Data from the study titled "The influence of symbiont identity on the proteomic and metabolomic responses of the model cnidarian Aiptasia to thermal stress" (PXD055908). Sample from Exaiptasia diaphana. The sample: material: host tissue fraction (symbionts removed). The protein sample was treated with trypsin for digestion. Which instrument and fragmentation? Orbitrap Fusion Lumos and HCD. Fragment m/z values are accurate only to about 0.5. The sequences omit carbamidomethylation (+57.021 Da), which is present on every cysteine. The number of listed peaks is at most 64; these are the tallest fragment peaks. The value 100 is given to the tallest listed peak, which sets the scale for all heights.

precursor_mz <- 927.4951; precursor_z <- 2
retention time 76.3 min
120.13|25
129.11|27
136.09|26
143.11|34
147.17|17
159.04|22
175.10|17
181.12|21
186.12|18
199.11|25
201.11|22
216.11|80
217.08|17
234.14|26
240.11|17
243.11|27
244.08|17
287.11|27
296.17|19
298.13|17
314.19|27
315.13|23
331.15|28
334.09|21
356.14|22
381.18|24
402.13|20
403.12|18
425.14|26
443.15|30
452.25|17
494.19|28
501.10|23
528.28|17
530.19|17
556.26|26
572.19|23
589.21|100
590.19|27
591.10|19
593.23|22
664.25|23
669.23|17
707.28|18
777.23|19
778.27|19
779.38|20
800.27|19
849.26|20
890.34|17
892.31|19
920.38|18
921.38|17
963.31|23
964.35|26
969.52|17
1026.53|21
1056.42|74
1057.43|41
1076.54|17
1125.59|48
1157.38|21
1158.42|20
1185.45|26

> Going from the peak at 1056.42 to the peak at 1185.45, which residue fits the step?
The interval measures 129.03 and matches glutamate (E), residue mass 129.04.

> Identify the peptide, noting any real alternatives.
EALELIEPGTLVPSEEK - high

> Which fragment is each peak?
y1-H2O (129.11) | y1 (147.17) | b2 (201.11) | b3-H2O (296.17) | b3 (314.19) | b4-H2O (425.14) | b4 (443.15) | a5 (528.28) | b5 (556.26) | y5-NH3 (572.19) | y5 (589.21) | y5 13C (590.19) | y11 2+ (593.23) | b6 (669.23) | y10 (1056.42) | y10 13C (1057.43) | y11 (1185.45)

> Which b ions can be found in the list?
b2, b3, b4, b5 and b6.